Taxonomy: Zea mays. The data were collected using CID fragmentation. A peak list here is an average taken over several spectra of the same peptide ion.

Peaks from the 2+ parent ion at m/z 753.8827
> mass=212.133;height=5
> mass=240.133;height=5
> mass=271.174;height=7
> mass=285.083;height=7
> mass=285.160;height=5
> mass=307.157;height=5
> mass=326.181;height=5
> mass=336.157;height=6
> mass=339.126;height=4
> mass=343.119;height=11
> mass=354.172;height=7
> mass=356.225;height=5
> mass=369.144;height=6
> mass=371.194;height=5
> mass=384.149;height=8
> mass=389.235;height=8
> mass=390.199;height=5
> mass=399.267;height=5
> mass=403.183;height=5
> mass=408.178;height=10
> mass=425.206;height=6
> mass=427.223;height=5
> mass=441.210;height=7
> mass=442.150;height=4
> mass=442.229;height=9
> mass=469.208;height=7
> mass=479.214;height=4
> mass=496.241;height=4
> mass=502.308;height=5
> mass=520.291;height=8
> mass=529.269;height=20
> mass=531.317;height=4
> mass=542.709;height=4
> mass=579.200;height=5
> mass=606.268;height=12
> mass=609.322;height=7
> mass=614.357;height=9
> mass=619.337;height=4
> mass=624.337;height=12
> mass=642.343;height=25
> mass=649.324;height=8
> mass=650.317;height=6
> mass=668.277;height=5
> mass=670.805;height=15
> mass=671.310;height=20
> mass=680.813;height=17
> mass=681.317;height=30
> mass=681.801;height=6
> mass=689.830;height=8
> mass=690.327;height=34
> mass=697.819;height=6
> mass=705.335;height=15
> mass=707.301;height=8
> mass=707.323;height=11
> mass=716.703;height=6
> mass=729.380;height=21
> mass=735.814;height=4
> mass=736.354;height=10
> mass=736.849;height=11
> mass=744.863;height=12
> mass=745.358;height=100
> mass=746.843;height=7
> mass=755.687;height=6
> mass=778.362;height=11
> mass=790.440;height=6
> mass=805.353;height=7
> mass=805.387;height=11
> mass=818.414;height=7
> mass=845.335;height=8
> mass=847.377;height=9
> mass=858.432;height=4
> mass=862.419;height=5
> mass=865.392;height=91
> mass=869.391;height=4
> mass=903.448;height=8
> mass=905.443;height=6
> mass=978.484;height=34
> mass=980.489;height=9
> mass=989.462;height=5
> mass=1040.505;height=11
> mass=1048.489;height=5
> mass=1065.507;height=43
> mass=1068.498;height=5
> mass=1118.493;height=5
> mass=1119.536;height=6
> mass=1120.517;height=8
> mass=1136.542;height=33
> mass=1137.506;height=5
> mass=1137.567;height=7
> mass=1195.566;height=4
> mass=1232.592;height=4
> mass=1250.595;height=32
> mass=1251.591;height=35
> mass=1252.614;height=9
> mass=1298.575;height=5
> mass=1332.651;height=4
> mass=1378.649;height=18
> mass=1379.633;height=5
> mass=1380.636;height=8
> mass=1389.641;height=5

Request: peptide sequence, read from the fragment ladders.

The precursor is at m/z 753.8827, its charge is 2+, and its neutral mass is 1505.751 Da.

Stepping through the y ions from the C-terminus, beginning from water plus a proton (19.018):
y 389.235: +370.217 = a stretch of undetermined residues
y 649.324: +260.089 = perhaps E + M (order unknown)
y 778.362: +129.038 = E
y 865.392: +87.030 = S
y 978.484: +113.092 = L/I
y 1065.507: +87.023 = S
y 1136.542: +71.035 = A
y 1250.595: +114.053 = N
y 1378.649: +128.054 = Q
Last y ion to MH+: 128.11 = K

b series, reading in from the N-terminus, initial value a proton (1.007):
b 371.194: +370.187 = a stretch of undetermined residues
b 442.229: +71.035 = A
b 529.269: +87.040 = S
b 642.343: +113.074 = L/I
b 729.380: +87.037 = S
b 858.432: +129.052 = E
b 989.462: +131.030 = M
b 1118.493: +129.031 = E
What is left from the last b ion to MH+ less water: 370.25 = a stretch of undetermined residues

Putting the steps together: KQNASLSEME[370.217 Da]. This is not a full sequence. L is written for L/I.

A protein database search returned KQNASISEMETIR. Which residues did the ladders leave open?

Gap 370.217 -> TIR (370.233)
Its calculated mass is 1505.751 Da, and the precursor gives 1505.751.

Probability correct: 0.99
Annotation: {"240.133": "b2-NH3", "271.174": "y2-NH3", "354.172": "b3-NH3", "371.194": "b3", "389.235": "y3", "425.206": "b4-NH3", "442.229": "b4", "529.269": "b5", "614.357": "a6", "624.337": "b6-H2O", "642.343": "b6", "649.324": "y5", "650.317": "y5 iso1", "680.813": "y12-H2O 2+", "681.317": "y12-NH3 2+", "689.830": "y12 2+", "729.380": "b7", "744.863": "precursor-H2O 2+", "745.358": "precursor-NH3 2+", "778.362": "y6", "847.377": "y7-H2O", "858.432": "b8", "865.392": "y7", "978.484": "y8", "989.462": "b9", "1048.489": "y9-NH3", "1065.507": "y9", "1118.493": "b10", "1119.536": "y10-NH3", "1136.542": "y10", "1232.592": "y11-H2O", "1250.595": "y11", "1251.591": "y11 iso1", "1252.614": "y11 iso2", "1332.651": "b12", "1378.649": "y12", "1379.633": "y12 iso1", "1380.636": "y12 iso2"}